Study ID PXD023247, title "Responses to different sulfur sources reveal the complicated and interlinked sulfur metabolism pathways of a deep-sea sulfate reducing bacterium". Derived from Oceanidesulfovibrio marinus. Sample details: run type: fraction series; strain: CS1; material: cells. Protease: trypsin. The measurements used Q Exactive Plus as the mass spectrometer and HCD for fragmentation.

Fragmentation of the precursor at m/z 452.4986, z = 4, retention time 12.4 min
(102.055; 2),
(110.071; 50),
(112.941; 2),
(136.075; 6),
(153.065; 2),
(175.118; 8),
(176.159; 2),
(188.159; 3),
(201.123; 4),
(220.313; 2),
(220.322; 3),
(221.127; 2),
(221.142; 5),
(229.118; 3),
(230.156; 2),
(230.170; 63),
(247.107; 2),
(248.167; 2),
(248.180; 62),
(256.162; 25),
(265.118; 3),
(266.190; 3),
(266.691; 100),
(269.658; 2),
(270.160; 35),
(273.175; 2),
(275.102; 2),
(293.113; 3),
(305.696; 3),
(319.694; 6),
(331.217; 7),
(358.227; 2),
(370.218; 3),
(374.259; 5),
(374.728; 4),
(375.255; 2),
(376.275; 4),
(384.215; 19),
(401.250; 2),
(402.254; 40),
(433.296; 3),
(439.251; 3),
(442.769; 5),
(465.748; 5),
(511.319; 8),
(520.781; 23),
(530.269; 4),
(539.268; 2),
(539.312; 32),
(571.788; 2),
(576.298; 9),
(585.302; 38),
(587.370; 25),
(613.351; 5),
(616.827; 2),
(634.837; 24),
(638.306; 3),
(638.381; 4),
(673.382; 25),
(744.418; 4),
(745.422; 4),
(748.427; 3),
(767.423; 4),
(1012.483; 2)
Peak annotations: [(102.055, "E immonium"), (110.071, "H immonium"), (136.075, "Y immonium"), (175.118, "y1"), (201.123, "VE-CO internal"), (229.118, "VE internal"), (230.170, "whole tag"), (265.118, "EY-CO internal"), (266.691, "y2^2"), (270.160, "b3^2"), (275.102, "EY-H2O internal"), (293.113, "EY internal"), (319.694, "b4^2"), (331.217, "b1"), (374.259, "a2"), (374.728, "y4^2"), (384.215, "b5^2"), (402.254, "b2"), (439.251, "y5^2"), (465.748, "b6^2"), (511.319, "a3"), (520.781, "y6^2"), (530.269, "b7^2"), (539.312, "b3"), (571.788, "b8-H2O^2"), (576.298, "y7-H2O^2"), (585.302, "y7^2"), (634.837, "y8^2"), (638.306, "b9^2"), (638.381, "b4"), (767.423, "b5")]
Proposed sequence: (tmt)-TAHVEYETDK(tmt)R, probability 99%
Elemental formula: C73[13C]8H129N19[15N]2O25; Calculated mass: 1805.9678 Da; Mass error: -1.4 ppm; Matched intensity: 70%; Backbone bonds with an ion: 9 of 10; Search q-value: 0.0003; From protein: Elongation factor Tu (tuf, A0ABX6NCX7); Residues: 65-75; Protein's organism: Oceanidesulfovibrio marinus; Precursor neutral mass: 1805.965 Da; Termini: one end was not made by the enzyme; Order not fixed by the main ion series: T8-D9